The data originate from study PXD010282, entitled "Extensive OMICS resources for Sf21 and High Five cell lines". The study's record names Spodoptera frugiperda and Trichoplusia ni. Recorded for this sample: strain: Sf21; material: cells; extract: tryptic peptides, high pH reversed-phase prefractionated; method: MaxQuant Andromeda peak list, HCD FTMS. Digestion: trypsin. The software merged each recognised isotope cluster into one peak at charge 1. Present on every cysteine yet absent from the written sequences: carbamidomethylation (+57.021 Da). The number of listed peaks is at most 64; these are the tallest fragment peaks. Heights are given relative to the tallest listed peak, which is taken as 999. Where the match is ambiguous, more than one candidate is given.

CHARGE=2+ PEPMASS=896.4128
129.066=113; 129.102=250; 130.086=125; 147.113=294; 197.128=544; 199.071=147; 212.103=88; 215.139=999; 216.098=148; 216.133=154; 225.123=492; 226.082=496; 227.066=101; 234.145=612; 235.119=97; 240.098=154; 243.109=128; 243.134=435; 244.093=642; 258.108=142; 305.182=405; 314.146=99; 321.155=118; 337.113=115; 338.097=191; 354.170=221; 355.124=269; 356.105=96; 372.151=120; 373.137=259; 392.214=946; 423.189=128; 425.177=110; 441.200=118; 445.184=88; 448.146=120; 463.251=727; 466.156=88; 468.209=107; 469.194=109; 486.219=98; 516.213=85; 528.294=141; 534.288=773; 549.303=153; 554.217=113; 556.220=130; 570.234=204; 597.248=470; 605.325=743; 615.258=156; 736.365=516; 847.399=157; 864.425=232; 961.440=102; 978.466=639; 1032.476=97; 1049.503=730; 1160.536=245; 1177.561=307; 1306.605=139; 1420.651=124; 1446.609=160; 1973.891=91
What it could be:
* ELENEQANQMAAASASK (near certain)
Mods: none; Molecular formula: C71H118N22O30S; Calculated mass: 1790.8105 Da; Precursor mass error: +0.3 ppm; Intensity explained: 81%; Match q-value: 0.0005; Observed mass: 1790.811 Da; Order taken from the database: E1-L2
Labelled peaks:
129.066=113 = unknown; 129.102=250 = y1-H2O; 130.086=125 = y1-NH3; 147.113=294 = y1; 197.128=544 = unknown; 199.071=147 = unknown; 212.103=88 = unknown; 215.139=999 = a2; 216.098=148 = int(EN-CO); 216.133=154 = y2-H2O; 225.123=492 = b2-H2O; 226.082=496 = int(EN-H2O); 227.066=101 = unknown; 234.145=612 = y2; 235.119=97 = unknown; 240.098=154 = int(EQ-H2O); 243.109=128 = int(NQ); 243.134=435 = b2; 244.093=642 = int(EN); 258.108=142 = int(EQ); 305.182=405 = y3; 314.146=99 = int(QAN); 321.155=118 = unknown; 337.113=115 = unknown; 338.097=191 = unknown; 354.170=221 = b3-H2O; 355.124=269 = int(ENE-H2O); 356.105=96 = unknown; 372.151=120 = int(NEQ); 373.137=259 = int(ENE); 392.214=946 = y4; 423.189=128 = unknown; 425.177=110 = unknown; 441.200=118 = unknown; 445.184=88 = int(ANQM); 448.146=120 = unknown; 463.251=727 = y5; 466.156=88 = unknown; 468.209=107 = b4-H2O; 469.194=109 = b4-NH3; 486.219=98 = b4; 516.213=85 = unknown; 528.294=141 = unknown; 534.288=773 = y6; 549.303=153 = unknown; 554.217=113 = unknown; 556.220=130 = unknown; 570.234=204 = unknown; 597.248=470 = b5-H2O; 605.325=743 = y7; 615.258=156 = b5; 736.365=516 = y8; 847.399=157 = y9-NH3; 864.425=232 = y9; 961.440=102 = y10-NH3; 978.466=639 = y10; 1032.476=97 = y11-NH3; 1049.503=730 = y11; 1160.536=245 = y12-NH3; 1177.561=307 = y12; 1306.605=139 = y13; 1420.651=124 = y14; 1446.609=160 = unknown; 1973.891=91 = unknown